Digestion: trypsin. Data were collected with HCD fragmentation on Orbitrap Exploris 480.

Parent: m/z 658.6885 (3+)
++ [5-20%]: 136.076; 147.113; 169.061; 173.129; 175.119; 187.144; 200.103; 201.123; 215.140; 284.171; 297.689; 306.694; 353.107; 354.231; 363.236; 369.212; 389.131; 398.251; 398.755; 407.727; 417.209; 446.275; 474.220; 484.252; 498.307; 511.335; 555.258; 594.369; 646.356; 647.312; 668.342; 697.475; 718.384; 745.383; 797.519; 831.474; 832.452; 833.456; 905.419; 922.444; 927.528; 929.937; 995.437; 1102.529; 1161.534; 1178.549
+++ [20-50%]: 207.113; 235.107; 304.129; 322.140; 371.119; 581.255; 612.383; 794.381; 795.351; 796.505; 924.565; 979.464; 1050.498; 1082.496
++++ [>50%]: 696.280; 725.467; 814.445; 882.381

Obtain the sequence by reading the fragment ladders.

From precursor m/z 658.6885 and charge 3+, the neutral mass comes to 1973.044 Da.

y ions in order from the C-terminus, measured from water plus a proton (19.018):
y1 147.113: +128.095 = K
y2 284.171: +137.058 = H
y4 484.252: +200.081 = tentatively A + E, or C + P, order unknown
y5 647.312: +163.060 = Y
y6 794.381: +147.069 = F
y7 922.444: +128.063 = Q
y8 979.464: +57.020 = G
y9 1050.498: +71.034 = A
y10 1178.549: +128.051 = Q
Last y -> MH+ (whole peptide): 795.50 = an unassigned stretch

b ladder, starting at 1.007 for a proton, read from the N-terminus:
b ion 398.251: +397.244 = an unassigned stretch
b ion 511.335: +113.084 = L/I
b ion 612.383: +101.048 = T
b ion 725.467: +113.084 = L/I
b ion 796.505: +71.038 = A
b ion 924.565: +128.060 = Q

The steps fix [gap 397.244]LTLAQAGQFY[gap 200.081]HK, where a mass stands for residues that they leave open. L = Leu or Ile.

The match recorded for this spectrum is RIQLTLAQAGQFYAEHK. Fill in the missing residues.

397.244 Da is RIQ, whose residues add up to 397.244.
200.081 Da is AE, whose residues add up to 200.080.
Calculated mass 1973.048 Da; observed 1973.044 Da.

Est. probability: 0.99
Marked peaks: imm(Y) at 136.076, y1 at 147.113, internal LT-CO at 187.144, internal AQ at 200.103, y3 2+ at 207.113, internal LT at 215.140, internal YA at 235.107, y2 at 284.171, b5-H2O 2+ at 297.689, b5 2+ at 306.694, b6-H2O 2+ at 354.231, b6 2+ at 363.236, b3 at 398.251, b7 2+ at 398.755, y4 at 484.252, b9 2+ at 498.307, b4 at 511.335, b5-H2O at 594.369, b5 at 612.383, y5 at 647.312, a6 at 697.475, b6 at 725.467, y6 at 794.381, b7 at 796.505, y7-NH3 at 905.419, y7 at 922.444, b8 at 924.565, y8 at 979.464, y9 at 1050.498, y10-NH3 at 1161.534, y10 at 1178.549